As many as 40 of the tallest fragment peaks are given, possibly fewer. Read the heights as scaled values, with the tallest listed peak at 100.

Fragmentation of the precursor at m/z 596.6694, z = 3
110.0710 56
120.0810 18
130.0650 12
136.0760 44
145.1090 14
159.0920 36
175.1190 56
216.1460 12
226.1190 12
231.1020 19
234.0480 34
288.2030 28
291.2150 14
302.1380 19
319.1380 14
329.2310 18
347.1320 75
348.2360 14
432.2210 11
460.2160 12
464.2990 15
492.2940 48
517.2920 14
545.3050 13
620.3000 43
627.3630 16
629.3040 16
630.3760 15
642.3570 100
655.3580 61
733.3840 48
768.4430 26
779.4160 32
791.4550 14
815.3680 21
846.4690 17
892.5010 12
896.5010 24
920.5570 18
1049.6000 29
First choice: (+144.10)-ALYYLQIHPQELR - high
Modifications: an iTRAQ 4-plex tag on the N-terminus
From protein: DNA damage-binding protein 1 (Ddb1, Q3U1J4)
Protein's organism: Mus musculus
Observed mass: 1786.986 Da
Order not fixed by the main ion series: Q10-E11
Marked peaks: immonium H = 110.0710, immonium Y = 136.0760, cleaved tag = 145.1090, y1 = 175.1190, b1 = 216.1460, int PQ = 226.1190, y2 = 288.2030, b2 = 329.2310, a3 = 464.2990, b3 = 492.2940, y4 = 545.3050, a4 = 627.3630, y5 = 642.3570, b4 = 655.3580, b5 = 768.4430, y6 = 779.4160, y7 = 892.5010, b6 = 896.5010

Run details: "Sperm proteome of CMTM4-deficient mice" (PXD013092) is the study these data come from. This one is from Mus musculus. The sample: material: sperm; itraq mix: Cmtm4 knockout and wild type. Digestion enzyme: trypsin. Note that the instrument was Q Exactive.